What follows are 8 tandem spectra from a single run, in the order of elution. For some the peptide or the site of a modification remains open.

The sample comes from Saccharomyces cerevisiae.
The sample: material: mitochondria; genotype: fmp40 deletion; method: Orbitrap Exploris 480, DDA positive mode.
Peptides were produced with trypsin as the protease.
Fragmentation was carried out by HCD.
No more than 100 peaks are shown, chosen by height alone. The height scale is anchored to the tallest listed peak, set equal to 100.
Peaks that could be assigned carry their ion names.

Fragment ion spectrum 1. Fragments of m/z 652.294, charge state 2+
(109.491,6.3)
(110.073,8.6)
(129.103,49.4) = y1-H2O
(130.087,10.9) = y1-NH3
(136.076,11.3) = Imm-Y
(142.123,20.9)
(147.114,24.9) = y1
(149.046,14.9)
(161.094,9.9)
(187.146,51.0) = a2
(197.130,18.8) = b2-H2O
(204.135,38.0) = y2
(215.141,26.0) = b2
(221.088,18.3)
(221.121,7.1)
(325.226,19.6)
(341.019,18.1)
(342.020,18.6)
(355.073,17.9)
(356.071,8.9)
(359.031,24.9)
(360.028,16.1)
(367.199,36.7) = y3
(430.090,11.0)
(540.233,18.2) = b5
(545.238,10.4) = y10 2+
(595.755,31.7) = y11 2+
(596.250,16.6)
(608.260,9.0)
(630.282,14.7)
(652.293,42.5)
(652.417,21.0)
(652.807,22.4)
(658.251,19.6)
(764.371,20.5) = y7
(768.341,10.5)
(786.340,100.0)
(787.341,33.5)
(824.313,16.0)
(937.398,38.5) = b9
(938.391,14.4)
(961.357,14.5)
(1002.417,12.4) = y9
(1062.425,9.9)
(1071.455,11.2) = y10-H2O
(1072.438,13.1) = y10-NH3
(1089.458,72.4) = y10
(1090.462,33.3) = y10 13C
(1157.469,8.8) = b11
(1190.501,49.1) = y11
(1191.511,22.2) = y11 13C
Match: ITSTDPNADYGK plus a sodium ion in place of a proton (+21.982 Da), site not determined [probable, 90%]
Protein's organism: Saccharomyces cerevisiae

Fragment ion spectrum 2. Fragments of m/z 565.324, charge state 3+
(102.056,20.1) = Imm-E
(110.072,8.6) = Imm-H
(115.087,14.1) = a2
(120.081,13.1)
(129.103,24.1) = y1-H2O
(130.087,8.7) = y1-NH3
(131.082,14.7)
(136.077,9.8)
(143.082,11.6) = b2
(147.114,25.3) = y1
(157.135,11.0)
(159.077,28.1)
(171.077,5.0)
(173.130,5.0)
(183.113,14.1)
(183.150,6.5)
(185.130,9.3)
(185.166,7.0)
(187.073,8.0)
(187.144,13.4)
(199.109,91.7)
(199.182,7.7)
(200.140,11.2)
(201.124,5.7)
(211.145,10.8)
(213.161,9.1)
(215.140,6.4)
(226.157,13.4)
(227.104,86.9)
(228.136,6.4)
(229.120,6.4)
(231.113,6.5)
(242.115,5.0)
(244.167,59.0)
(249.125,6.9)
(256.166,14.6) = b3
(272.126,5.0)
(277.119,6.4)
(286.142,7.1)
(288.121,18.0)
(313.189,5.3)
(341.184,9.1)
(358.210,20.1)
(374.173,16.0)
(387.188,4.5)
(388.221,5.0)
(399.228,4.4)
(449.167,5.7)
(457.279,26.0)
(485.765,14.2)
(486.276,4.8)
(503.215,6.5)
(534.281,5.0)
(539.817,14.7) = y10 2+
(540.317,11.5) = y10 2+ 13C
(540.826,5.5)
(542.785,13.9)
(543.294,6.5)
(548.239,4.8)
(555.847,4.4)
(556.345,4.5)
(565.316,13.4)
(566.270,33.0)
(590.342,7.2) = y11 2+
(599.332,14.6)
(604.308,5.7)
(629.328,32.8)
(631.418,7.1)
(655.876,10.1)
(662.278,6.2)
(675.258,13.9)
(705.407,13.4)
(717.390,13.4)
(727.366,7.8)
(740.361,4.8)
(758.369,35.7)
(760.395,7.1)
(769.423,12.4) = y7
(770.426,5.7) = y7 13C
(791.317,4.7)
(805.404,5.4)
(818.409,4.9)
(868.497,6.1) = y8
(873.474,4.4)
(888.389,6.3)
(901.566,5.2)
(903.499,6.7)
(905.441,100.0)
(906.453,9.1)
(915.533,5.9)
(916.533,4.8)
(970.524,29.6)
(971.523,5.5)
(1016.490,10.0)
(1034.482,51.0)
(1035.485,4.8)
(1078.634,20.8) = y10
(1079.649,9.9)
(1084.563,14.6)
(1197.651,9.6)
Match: AALASTTPLVHVASVEK [probable, 85%]
Chemical formula: C75H128N20O24
Protein's organism: Saccharomyces cerevisiae

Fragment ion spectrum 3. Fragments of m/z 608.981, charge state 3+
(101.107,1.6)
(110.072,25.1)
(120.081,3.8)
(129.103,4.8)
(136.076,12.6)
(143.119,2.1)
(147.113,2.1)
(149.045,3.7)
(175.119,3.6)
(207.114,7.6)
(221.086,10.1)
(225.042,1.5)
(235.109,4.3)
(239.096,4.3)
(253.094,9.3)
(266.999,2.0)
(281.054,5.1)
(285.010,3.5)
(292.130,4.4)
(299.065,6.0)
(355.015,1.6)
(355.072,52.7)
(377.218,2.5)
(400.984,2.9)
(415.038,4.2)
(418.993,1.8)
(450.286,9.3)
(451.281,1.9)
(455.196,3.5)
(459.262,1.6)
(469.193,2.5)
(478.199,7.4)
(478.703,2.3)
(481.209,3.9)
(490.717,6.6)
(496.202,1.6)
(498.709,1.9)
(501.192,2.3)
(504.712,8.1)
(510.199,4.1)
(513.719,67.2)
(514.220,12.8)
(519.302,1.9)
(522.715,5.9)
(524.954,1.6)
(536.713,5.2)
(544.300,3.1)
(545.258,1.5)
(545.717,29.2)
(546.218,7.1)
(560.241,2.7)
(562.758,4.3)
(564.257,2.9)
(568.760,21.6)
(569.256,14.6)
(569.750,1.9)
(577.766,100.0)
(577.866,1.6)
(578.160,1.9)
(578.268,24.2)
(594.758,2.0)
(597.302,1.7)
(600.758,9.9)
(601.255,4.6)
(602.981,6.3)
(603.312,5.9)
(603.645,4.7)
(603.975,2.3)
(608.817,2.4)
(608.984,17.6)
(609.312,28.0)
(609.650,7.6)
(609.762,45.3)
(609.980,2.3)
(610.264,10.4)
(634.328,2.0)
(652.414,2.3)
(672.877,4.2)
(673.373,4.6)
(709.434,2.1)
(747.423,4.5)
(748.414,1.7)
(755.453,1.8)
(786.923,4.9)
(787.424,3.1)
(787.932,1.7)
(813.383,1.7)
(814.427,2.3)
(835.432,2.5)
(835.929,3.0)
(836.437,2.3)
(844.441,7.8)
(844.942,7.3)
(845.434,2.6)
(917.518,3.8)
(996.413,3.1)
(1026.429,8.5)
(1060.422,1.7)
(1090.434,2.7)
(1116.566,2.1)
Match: unassigned

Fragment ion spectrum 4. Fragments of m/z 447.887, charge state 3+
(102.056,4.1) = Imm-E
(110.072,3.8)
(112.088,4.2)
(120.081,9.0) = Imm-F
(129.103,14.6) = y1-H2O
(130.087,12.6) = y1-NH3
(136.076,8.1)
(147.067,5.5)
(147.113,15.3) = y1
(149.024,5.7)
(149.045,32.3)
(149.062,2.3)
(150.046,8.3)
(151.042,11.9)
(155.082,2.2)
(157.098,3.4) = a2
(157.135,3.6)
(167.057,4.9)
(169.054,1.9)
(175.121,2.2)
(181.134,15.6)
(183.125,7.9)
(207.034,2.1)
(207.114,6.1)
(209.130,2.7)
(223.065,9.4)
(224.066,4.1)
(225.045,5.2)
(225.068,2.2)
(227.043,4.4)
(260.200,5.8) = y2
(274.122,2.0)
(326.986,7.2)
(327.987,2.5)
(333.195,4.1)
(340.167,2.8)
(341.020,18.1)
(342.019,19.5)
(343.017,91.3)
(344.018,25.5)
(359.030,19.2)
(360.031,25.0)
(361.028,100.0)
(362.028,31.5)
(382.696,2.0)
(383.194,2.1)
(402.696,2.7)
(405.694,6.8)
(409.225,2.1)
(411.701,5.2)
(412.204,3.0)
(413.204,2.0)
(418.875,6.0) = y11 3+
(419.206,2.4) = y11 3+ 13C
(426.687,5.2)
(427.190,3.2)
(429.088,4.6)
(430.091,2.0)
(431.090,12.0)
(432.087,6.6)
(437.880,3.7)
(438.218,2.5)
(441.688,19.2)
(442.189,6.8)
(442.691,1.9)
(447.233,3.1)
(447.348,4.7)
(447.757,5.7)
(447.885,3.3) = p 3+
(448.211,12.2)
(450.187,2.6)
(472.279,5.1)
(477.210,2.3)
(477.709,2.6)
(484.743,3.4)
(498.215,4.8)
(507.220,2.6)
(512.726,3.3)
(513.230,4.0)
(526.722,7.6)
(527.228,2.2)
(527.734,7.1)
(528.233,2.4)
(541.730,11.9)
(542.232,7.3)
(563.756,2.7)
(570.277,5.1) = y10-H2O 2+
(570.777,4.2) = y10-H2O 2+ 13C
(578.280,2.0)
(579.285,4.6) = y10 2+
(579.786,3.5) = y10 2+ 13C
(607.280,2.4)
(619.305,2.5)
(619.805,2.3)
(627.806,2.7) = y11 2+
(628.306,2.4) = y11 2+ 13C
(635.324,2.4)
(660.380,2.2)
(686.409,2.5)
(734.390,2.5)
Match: SPNIVFADAELK and a calcium ion in place of two protons (+37.947 Da), position not fixed by the fragments [unlikely, 25%]

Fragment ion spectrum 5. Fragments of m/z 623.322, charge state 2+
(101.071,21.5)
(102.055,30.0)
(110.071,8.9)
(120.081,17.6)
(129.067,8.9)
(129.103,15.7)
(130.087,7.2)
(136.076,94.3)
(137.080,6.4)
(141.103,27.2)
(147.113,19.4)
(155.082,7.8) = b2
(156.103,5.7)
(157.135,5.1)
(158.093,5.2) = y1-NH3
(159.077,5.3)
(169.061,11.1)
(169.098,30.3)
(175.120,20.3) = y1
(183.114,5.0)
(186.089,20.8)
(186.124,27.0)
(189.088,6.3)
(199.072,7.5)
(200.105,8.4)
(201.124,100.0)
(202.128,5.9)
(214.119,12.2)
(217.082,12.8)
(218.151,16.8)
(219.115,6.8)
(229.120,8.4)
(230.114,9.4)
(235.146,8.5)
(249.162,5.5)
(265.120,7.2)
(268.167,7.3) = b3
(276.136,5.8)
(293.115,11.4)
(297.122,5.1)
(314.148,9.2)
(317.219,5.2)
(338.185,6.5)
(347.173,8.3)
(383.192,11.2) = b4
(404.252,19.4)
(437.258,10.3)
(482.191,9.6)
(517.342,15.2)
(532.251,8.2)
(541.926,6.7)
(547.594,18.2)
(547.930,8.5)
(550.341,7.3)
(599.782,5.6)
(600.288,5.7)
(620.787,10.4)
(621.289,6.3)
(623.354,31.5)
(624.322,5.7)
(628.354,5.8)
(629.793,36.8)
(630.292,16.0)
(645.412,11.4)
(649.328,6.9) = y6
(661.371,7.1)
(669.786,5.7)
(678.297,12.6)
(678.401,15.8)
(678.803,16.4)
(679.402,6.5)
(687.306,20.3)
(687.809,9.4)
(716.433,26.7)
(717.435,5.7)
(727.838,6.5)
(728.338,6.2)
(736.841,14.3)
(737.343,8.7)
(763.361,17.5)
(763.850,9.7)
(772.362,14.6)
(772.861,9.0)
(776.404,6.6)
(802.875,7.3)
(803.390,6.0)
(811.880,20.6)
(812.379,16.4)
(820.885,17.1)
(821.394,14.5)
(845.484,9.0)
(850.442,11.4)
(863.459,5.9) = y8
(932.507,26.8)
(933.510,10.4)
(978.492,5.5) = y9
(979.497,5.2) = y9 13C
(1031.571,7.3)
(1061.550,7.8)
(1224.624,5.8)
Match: PGLDTITNTSAR [likely, 70%]

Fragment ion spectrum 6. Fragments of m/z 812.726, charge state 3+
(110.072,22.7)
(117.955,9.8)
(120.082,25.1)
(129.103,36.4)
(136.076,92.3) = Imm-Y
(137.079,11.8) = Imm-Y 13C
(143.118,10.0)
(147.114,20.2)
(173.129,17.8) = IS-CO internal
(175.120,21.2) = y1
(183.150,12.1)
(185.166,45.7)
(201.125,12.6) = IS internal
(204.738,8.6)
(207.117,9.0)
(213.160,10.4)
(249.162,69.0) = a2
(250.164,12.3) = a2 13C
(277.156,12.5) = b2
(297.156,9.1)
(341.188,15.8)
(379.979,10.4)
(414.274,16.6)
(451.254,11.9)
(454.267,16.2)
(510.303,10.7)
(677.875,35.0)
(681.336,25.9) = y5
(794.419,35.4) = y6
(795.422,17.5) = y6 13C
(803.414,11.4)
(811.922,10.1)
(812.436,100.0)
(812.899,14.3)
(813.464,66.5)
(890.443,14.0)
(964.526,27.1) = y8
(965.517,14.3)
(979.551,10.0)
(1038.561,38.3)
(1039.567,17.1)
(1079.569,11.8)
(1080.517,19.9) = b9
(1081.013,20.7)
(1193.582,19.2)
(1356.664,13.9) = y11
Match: YISLNDMDKYNN[Deamidated]GILTNYQR [probable, 85%]
Chemical formula: C106H162N28O36S
Protein's organism: Saccharomyces cerevisiae

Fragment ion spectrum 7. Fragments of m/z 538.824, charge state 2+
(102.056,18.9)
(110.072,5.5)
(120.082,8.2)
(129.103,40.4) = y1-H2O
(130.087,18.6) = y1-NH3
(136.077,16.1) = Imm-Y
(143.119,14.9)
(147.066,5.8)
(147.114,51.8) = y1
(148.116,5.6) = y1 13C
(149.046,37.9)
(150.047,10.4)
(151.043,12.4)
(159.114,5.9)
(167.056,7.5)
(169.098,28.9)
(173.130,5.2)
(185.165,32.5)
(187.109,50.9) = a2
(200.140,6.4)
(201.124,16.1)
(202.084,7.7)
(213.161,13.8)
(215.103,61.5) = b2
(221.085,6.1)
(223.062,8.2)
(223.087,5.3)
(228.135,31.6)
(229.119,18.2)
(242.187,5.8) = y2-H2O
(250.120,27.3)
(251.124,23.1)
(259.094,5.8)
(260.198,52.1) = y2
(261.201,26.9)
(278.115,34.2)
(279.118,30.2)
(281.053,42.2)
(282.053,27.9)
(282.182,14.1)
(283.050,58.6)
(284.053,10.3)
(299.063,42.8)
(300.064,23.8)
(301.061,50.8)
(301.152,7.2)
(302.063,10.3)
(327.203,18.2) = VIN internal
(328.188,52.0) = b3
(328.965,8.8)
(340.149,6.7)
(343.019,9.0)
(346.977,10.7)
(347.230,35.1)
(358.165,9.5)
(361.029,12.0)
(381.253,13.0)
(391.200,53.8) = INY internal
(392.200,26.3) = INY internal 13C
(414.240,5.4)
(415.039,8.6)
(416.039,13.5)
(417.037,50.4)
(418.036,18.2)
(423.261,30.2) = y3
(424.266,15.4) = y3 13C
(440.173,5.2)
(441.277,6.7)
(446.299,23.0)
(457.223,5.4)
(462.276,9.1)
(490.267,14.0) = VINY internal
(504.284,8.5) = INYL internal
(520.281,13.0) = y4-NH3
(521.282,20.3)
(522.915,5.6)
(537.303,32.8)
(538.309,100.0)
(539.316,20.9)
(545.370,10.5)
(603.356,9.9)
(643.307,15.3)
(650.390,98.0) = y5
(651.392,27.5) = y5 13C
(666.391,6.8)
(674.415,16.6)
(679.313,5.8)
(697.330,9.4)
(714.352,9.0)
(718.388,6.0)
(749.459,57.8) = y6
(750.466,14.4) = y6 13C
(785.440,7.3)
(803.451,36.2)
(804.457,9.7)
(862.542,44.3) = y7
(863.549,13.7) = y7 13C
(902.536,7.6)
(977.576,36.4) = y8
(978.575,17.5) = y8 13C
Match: VDLVINYLK [confident, 99%]
Chemical formula: C51H85N11O14
Protein's organism: Saccharomyces cerevisiae

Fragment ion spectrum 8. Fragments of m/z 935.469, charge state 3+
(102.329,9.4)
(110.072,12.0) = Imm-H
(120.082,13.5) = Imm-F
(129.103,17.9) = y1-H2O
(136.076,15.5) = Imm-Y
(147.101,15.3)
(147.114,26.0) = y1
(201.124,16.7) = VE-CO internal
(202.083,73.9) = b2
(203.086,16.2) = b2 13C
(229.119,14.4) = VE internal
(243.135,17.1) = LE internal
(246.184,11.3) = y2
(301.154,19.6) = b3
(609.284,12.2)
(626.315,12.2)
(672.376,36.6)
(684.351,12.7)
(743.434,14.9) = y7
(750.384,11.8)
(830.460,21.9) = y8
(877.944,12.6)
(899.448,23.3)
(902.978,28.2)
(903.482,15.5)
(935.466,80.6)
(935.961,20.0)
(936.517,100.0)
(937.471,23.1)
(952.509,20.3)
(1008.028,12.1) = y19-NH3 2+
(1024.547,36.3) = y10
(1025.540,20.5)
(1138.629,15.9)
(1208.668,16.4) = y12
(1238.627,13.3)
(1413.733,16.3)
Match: SNVENDLEVN[Deamidated]GLFYAIGHSPATDIVK with an M+1 precursor [likely, 75%]; or SNVEN[Deamidated]DLEVNGLFYAIGHSPATDIVK with an M+1 precursor [unlikely, 15%]
Protein's organism: Saccharomyces cerevisiae